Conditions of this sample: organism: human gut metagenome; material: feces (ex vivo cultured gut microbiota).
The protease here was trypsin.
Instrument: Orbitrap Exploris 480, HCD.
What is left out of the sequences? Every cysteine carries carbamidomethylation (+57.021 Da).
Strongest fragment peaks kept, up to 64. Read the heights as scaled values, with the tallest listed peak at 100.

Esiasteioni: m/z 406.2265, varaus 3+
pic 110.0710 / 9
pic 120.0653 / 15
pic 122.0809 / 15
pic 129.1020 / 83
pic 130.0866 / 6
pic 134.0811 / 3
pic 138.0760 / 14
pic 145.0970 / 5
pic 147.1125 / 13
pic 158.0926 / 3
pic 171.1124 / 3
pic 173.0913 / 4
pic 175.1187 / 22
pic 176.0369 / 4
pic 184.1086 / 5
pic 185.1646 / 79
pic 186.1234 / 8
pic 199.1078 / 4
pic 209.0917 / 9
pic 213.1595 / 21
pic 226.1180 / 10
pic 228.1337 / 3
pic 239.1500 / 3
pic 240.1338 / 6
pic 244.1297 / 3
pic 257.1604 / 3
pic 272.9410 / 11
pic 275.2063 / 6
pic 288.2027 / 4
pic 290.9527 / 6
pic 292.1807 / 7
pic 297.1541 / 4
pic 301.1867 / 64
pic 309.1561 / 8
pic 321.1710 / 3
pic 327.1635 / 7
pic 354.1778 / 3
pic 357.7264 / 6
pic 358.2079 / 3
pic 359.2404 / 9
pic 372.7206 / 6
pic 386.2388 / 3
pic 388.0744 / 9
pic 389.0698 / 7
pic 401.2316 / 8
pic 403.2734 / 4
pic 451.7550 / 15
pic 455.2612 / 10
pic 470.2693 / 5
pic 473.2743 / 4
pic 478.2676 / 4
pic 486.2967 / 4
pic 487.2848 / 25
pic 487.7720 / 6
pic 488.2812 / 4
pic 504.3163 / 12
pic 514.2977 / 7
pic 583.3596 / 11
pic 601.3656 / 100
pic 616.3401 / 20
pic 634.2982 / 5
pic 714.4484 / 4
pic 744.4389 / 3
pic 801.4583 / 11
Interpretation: DKATGKEQAIR
Estimated confidence: secure, 98%
Molecular formula: C50H89N17O18; Precursor mass error: +0.4 ppm; Intensity explained: 16%; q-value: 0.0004
Annotation:
y1	175.1187
y5	616.3401
y8++	451.7550
y7	801.4583
b2-H2O	226.1180
y3	359.2404
y7++	401.2316
y6++	372.7206
y4-NH3	470.2693
b3-H2O	297.1541
y9-H2O++	478.2676
y2	288.2027
b2	244.1297
y6	744.4389
y1-NH3	158.0926